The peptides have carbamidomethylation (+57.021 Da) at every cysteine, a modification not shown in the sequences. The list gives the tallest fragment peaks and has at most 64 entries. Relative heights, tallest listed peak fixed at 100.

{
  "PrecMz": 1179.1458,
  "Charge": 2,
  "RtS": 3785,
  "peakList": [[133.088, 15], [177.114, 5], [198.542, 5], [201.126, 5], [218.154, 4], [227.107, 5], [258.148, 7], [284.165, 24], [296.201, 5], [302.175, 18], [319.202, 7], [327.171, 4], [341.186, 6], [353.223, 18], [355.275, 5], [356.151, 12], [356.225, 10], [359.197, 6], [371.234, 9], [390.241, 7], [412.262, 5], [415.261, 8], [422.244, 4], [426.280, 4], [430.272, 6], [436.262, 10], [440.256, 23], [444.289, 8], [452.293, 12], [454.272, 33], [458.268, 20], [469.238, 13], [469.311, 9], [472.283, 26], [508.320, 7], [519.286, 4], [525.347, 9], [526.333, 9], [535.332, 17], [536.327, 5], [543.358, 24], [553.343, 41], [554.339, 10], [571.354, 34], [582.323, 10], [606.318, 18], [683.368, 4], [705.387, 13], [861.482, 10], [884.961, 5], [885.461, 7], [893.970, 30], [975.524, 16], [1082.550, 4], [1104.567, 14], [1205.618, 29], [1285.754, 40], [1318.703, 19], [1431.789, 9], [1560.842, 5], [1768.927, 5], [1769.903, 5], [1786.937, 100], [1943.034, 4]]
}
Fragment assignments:
ion	m/z
y17	1786.937
b6-18	553.343
b6	571.354
b5-18	454.272
y17^2+	893.970
y12	1205.618
b5	472.283
a6	543.358
b3-18	284.165
y13	1318.703
b3	302.175
y6	606.318
y10	975.524
y11	1104.567
y7	705.387
internal PEEL	469.238
internal PEE	356.151
internal PEELL	582.323
internal ELL	356.225
y9	861.482
internal SLLG	371.234
y14	1431.789
a5	444.289
b4	415.261
y3	319.202
y17-17^2+	885.461
y4	390.241
internal PE	227.107
y17-17	1769.903
y15	1560.842
y17-18	1768.927
y2-17	201.126
y17-18^2+	884.961
y5	519.286
y19	1943.034
y2	218.154
internal PEELLT	683.368
Possible sequences:
1. TSLLGVPEELLTENGVVSEATAK: 0.99
Modifications: none
Calculated mass: 2356.2373 Da
Error: +16.8 ppm
Explained intensity: 69%
Bond coverage: 17 of 22
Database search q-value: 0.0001
Organism: Brochothrix thermosphacta
Observed mass: 2356.277 Da

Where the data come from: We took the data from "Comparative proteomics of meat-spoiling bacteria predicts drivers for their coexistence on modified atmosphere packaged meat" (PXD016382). Experimental condition: material: bacterial cells; medium: meat simulation medium; time: exponential growth phase. Proteins were proteolysed with trypsin. Spectra were recorded on Q Exactive HF-X using HCD fragmentation.